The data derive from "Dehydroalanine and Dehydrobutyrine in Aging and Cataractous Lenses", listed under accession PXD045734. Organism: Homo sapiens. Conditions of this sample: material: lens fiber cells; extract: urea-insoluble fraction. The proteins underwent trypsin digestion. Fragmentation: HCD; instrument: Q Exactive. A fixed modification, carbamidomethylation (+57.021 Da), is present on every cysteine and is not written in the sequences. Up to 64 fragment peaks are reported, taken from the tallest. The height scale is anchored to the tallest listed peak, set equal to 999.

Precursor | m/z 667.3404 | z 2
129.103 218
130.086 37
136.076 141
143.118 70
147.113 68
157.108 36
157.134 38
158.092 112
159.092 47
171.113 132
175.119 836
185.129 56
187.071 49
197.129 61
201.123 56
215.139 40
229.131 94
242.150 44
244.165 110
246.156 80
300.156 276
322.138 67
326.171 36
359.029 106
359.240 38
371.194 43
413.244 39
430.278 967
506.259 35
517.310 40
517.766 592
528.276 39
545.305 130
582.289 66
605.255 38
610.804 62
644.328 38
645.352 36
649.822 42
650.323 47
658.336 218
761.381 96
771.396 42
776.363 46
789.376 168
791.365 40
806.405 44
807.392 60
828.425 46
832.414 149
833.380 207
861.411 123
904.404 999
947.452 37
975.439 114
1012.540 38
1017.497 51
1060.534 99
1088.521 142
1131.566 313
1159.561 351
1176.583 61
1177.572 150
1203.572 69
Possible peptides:
1) LGELAGPEDALAR plus a sodium ion in place of a proton (+21.982 Da), site not determined, 0.90
Protein: Filensin (BFSP1, Q12934); Species: Homo sapiens; Precursor neutral mass: 1332.666 Da
Fragment ions: b9 (904.40), y4 (430.28), y1 (175.12), b12 (1159.56), a12 (1131.57), internal DAL (300.16), parent-18^2+ (658.34), b8 (789.38), b11 (1088.52), b2 (171.11), y5 (545.31), b10 (975.44), y1-17 (158.09), a11 (1060.53), a8 (761.38), y2-17 (229.13), y2 (246.16), a2 (143.12), y12-17 (1203.57), b3 (322.14), y11^2+ (582.29), y12^2+ (610.80), internal LA (185.13), internal DA (187.07), y8 (828.43), internal LAG (242.15), internal DALA (371.19), y7 (771.40), y5-17 (528.28), internal LA-28 (157.13), y3 (359.24), y10 (1012.54), y1-18 (157.11), b5 (506.26)